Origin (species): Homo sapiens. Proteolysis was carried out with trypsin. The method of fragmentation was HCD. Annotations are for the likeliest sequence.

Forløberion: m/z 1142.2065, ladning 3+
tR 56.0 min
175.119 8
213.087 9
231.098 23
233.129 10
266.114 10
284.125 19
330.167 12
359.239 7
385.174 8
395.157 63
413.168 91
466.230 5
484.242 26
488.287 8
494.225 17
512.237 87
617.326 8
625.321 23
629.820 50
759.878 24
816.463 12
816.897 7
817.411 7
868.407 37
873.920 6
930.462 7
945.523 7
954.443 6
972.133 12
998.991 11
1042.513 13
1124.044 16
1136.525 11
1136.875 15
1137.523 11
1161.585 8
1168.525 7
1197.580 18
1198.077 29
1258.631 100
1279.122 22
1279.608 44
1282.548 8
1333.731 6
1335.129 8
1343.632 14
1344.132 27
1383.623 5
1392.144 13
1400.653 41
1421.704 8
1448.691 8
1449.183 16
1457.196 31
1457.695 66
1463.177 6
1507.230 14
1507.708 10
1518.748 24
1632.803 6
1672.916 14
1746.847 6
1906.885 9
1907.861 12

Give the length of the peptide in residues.
It contains 29 residues.

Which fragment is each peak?
175.12: y1, 359.24: y3, 488.29: y4, 617.33: y5, 816.46: y7, 1161.59: y10, 1258.63: y11, 629.82: y11++, 1421.70: y12, 1518.75: y13, 759.88: y13++, 1632.80: y14, 816.90: y14++, 1746.85: y15, 873.92: y15++, 930.46: y16++, 998.99: y17++, 1042.51: y18++, 1124.04: y19++, 1197.58: y20++, 1279.12: y21++, 1343.63: y22++, 1400.65: y23++, 1457.20: y24++, 284.13: b3, 413.17: b4, 512.24: b5, 625.32: b6, 868.41: b8, 1906.89: b16, 1335.13: y22-NH3++, 1392.14: y23-NH3++, 1448.69: y24-NH3++, 266.11: b3-H2O, 395.16: b4-H2O, 494.23: b5-H2O, 385.17: a4, 484.24: a5, 1136.53: precursor-NH3+++, 213.09: internal-TE-H2O, 231.10: internal-TE, 330.17: internal-TEV, 1198.08: y20++ isotope, 1344.13: y22++ isotope, 1449.18: y24-NH3++ isotope, 1457.70: y24++ isotope

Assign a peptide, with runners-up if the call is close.
[-17.0265]-QATEVLNEYFYSHLNNPYPSEEAKEELAR
ID confidence: 0.99